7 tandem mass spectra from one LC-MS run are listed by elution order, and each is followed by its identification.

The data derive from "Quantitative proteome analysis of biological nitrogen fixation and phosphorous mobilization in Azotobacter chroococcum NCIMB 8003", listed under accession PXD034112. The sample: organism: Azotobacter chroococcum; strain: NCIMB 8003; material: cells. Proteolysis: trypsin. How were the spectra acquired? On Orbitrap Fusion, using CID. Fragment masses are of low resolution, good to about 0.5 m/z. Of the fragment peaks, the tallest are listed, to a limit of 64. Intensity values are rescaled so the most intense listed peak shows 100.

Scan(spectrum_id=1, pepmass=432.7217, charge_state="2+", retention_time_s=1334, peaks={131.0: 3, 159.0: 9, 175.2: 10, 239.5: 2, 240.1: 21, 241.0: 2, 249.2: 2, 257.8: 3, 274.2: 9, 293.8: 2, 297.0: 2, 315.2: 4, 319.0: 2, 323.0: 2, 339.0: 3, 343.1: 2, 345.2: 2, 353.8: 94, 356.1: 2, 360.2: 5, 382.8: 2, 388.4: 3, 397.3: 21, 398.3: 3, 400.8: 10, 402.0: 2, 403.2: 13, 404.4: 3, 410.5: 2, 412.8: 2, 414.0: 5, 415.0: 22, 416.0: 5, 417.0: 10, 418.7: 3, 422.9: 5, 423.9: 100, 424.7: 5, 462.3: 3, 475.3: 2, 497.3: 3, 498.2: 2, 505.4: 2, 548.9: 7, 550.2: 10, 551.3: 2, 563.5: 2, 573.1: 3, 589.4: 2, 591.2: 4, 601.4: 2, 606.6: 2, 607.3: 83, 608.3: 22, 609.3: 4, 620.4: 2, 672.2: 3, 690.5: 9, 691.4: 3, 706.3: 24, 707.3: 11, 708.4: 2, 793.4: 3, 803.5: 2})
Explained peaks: y(1)+ at 175.2, y(2)+ at 274.2, y(3)+ at 403.2, y(4)+ at 550.2, y(5)+ at 607.3, y(6)+ at 706.3, y(6)++ at 353.8, y(7)+ at 793.4, y(7)++ at 397.3, b(2)+ at 159.0, b(4)+ at 315.2, b(5)+ at 462.3, b(6)+ at 591.2, b(3)-H2O+ at 240.1, b(6)-H2O+ at 573.1, b(7)-H2O+ at 672.2, a(2)+ at 131.0, precursor-H2O++ at 423.9, y(3)+ 13C at 404.4, y(4)+ 13C at 551.3, y(5)+ 13C at 608.3, y(6)+ 13C at 707.3
Leading candidate: ASVGM(+15.99)EVR 0.99
Formula: C34H61N11O13S; Precursor mass error: +13.6 ppm; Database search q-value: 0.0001

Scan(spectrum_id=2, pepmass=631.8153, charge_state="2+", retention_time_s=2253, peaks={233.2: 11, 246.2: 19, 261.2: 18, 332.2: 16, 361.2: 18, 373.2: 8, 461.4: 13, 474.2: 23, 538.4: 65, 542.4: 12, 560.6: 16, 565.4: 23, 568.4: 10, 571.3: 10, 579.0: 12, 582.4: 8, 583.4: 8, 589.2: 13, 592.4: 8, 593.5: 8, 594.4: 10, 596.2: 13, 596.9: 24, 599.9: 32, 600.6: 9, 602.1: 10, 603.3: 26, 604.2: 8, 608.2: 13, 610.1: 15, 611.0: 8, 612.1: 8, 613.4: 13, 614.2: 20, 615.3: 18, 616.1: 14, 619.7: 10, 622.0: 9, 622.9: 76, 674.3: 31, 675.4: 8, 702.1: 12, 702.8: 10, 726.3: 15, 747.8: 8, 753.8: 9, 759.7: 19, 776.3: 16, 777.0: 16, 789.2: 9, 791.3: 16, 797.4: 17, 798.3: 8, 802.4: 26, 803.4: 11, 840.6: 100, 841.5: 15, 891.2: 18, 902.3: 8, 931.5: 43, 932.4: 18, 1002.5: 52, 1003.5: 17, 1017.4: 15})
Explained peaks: y(2)+ at 246.2, y(3)+ at 361.2, y(4)+ at 474.2, y(5)+ at 603.3, y(6)+ at 674.3, y(7)+ at 802.4, y(8)+ at 931.5, y(9)+ at 1002.5, b(2)+ at 261.2, b(3)+ at 332.2, b(4)+ at 461.4, b(8)+ at 902.3, b(9)+ at 1017.4, b(5)-H2O+ at 571.3, precursor-H2O++ at 622.9, y(5)+ 13C at 604.2, y(6)+ 13C at 675.4, y(7)+ 13C at 803.4, y(8)+ 13C at 932.4, y(9)+ 13C at 1003.5
Leading candidate: M(+15.99)LAEQAELDAR 0.99
Formula: C51H87N15O20S; Precursor mass error: +14.9 ppm; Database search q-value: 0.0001

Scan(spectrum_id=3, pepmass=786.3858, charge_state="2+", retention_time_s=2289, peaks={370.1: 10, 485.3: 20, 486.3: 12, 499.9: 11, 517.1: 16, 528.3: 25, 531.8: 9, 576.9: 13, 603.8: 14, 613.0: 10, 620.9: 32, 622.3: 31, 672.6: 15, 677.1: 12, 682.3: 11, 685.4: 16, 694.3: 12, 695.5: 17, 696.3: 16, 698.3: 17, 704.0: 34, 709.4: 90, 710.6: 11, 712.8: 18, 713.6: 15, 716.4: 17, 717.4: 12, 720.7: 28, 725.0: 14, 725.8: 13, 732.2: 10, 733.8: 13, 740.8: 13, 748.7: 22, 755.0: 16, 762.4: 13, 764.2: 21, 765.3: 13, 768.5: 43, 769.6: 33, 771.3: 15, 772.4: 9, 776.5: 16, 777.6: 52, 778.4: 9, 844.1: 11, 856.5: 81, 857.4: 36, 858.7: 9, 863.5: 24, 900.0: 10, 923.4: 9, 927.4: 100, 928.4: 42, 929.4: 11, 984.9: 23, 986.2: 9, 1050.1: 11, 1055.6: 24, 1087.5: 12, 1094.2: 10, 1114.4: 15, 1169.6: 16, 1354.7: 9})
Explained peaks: y(3)+ at 485.3, y(4)+ at 622.3, y(5)+ at 709.4, y(6)+ at 856.5, y(7)+ at 927.4, y(8)+ at 1055.6, y(8)++ at 528.3, y(9)+ at 1169.6, y(10)++ at 620.9, y(11)++ at 685.4, b(7)+ at 716.4, b(8)+ at 863.5, b(10)+ at 1087.5, b(12)++ at 704.0, b(7)-H2O+ at 698.3, precursor-H2O++ at 777.6, y(6)+ 13C at 857.4, y(7)+ 13C at 928.4
Leading candidate: MAEANKAFSHYRF 0.99
Formula: C71H102N20O19S; Precursor mass error: +14.0 ppm; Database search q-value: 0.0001

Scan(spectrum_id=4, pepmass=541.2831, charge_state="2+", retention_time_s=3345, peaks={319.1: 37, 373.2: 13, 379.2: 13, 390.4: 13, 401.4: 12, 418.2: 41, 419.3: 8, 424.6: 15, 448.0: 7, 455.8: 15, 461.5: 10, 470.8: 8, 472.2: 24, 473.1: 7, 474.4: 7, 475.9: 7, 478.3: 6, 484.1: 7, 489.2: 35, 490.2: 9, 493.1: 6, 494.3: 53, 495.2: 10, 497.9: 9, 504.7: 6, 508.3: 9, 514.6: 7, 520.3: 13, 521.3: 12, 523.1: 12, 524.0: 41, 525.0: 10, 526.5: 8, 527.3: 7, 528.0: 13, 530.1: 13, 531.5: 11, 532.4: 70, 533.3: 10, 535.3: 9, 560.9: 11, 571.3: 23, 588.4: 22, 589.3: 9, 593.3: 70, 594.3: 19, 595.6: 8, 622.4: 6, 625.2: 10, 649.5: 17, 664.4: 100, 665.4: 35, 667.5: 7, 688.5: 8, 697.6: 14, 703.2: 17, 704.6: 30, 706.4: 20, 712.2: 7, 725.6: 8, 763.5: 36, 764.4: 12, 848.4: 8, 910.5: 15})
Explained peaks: y(3)+ at 379.2, y(4)+ at 494.3, y(5)+ at 593.3, y(6)+ at 664.4, y(7)+ at 763.5, y(8)+ at 910.5, y(8)++ at 455.8, b(3)+ at 319.1, b(4)+ at 418.2, b(5)+ at 489.2, b(6)+ at 588.4, b(5)-NH3+ at 472.2, b(6)-NH3+ at 571.3, precursor-H2O++ at 532.4, b(4)+ 13C at 419.3, b(5)-NH3+ 13C at 473.1, b(5)+ 13C at 490.2, y(4)+ 13C at 495.2, b(6)+ 13C at 589.3, y(5)+ 13C at 594.3, y(6)+ 13C at 665.4, y(7)+ 13C at 764.4
Leading candidate: GNFVAVDFGR 0.99
Formula: C49H72N14O14; Precursor mass error: +15.2 ppm; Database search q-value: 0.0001

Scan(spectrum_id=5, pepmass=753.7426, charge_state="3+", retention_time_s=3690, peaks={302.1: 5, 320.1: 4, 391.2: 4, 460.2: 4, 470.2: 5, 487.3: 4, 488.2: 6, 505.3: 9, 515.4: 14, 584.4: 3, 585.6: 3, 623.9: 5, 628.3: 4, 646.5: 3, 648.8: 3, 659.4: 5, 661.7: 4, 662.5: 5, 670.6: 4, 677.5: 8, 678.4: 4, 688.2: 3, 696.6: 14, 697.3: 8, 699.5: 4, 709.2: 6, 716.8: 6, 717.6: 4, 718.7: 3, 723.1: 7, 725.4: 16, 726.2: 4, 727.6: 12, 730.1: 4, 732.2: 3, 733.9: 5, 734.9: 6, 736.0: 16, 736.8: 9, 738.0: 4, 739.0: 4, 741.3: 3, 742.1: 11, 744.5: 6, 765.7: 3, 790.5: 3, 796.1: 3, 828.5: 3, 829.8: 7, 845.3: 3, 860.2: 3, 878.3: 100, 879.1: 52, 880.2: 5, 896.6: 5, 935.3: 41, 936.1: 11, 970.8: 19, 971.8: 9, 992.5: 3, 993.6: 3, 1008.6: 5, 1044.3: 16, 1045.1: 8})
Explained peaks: y(16)++ at 878.3, y(17)++ at 935.3, y(18)++ at 970.8, y(19)++ at 1044.3, y(19)+++ at 696.6, b(3)+ at 320.1, b(4)+ at 391.2, b(5)+ at 505.3, b(5)-H2O+ at 487.3
Leading candidate: ATFANPQLVNEMAVVDGQVKK 0.90
Formula: C99H163N27O31S; Precursor mass error: +14.6 ppm; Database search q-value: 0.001

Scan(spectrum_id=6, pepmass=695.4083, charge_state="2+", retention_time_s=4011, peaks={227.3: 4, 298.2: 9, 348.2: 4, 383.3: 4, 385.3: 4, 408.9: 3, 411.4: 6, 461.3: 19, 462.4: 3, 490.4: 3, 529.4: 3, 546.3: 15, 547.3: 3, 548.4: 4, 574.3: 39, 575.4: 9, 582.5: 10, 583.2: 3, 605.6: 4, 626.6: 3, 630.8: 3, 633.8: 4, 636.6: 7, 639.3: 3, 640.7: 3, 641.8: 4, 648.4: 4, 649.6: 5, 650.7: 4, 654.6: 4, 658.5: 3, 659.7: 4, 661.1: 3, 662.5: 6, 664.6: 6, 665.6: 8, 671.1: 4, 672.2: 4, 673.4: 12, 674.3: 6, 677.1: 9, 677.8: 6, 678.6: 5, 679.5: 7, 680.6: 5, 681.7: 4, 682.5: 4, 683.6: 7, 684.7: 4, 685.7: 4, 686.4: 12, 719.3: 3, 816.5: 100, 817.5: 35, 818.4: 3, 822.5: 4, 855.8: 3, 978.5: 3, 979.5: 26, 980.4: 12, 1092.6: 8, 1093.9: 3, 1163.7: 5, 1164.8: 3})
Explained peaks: y(3)+ at 385.3, y(4)+ at 548.4, y(5)+ at 662.5, y(7)+ at 816.5, y(8)+ at 979.5, y(8)++ at 490.4, y(9)+ at 1092.6, y(10)+ at 1163.7, y(10)++ at 582.5, b(2)+ at 227.3, b(3)+ at 298.2, b(4)+ at 411.4, b(5)+ at 574.3, a(4)+ at 383.3, a(5)+ at 546.3, precursor-H2O++ at 686.4, b(5)+ 13C at 575.4, y(7)+ 13C at 817.5, y(8)+ 13C at 980.4, y(10)+ 13C at 1164.8
Leading candidate: LLALYPGNYPLR 0.99
Formula: C67H104N16O16; Precursor mass error: +14.7 ppm; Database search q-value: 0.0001

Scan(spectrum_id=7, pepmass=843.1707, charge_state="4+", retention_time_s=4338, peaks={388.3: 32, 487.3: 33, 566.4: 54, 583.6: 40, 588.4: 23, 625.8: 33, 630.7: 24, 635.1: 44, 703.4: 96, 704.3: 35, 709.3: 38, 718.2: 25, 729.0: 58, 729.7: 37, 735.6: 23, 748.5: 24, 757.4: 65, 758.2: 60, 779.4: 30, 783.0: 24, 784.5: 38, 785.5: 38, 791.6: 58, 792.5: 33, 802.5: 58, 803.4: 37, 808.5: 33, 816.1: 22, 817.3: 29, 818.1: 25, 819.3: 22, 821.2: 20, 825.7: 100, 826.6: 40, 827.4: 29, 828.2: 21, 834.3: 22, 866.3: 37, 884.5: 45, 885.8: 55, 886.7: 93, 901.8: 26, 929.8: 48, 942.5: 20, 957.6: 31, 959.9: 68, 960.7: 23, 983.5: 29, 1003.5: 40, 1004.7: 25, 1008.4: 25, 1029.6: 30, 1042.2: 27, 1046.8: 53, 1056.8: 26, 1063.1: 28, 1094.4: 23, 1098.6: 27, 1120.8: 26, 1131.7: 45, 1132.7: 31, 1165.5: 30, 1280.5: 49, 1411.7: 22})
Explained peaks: y(11)+ at 1131.7, y(11)++ at 566.4, y(14)++ at 729.0, y(17)++ at 885.8, y(18)++ at 959.9, y(19)++ at 1003.5, y(20)++ at 1046.8, b(11)+ at 1094.4, b(12)+ at 1165.5, b(12)++ at 583.6, b(19)++ at 957.6, b(20)++ at 1008.4, y(11)+ 13C at 1132.7
Leading candidate: AIEAGADHIDTAISSFAWGTSHPGTESMVAALR 0.90
Formula: C146H225N41O49S; Precursor mass error: +13.1 ppm; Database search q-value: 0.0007